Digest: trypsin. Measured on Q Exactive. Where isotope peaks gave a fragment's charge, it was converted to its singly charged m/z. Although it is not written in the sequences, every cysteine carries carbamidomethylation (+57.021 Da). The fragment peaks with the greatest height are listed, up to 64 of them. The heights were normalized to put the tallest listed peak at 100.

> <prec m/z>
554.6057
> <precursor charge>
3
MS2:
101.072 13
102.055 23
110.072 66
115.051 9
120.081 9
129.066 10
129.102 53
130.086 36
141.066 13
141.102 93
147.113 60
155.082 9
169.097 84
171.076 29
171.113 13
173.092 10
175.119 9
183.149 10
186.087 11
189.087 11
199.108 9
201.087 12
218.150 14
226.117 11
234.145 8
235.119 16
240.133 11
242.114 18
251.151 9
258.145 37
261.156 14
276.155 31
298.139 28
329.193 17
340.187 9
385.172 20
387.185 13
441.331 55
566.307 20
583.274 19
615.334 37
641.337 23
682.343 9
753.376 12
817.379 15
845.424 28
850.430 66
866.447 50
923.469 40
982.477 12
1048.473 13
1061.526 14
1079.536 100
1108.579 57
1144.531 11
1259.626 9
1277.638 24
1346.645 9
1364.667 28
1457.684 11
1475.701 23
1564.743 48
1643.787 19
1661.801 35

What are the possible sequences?
PAESPTPHTEPIEEK
How sure: 99%

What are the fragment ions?
102.06  immonium E
110.07  immonium H
129.10  y1-H2O
130.09  y1-NH3
141.10  a2
147.11  y1
169.10  b2
171.11  int(PT-CO)
173.09  int(AE-CO)
199.11  int(PT)
201.09  int(AE)
235.12  int(PH)
258.15  y2-H2O
276.16  y2
298.14  b3
340.19  int(EPI)
385.17  b4
387.19  y3-H2O
583.27  b6
615.33  y5
817.38  b8
845.42  y7
982.48  y8
1061.53  y9-H2O
1079.54  y9
1144.53  b11
1259.63  y11-H2O
1277.64  y11
1364.67  y12
1475.70  y13-H2O
1564.74  y14
1661.80  parent

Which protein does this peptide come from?
Band 4.1-like protein 2 isoform X1 (wu:fi46h04, A0AC58I782), residues 112 to 126.

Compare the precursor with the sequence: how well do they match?
Since the calculated m/z is 554.6054, the error works out to +0.5 ppm.

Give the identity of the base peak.
For m/z 1079.536, the assignment is y9: the last 9 residues (PHTEPIEEK), charge 1+.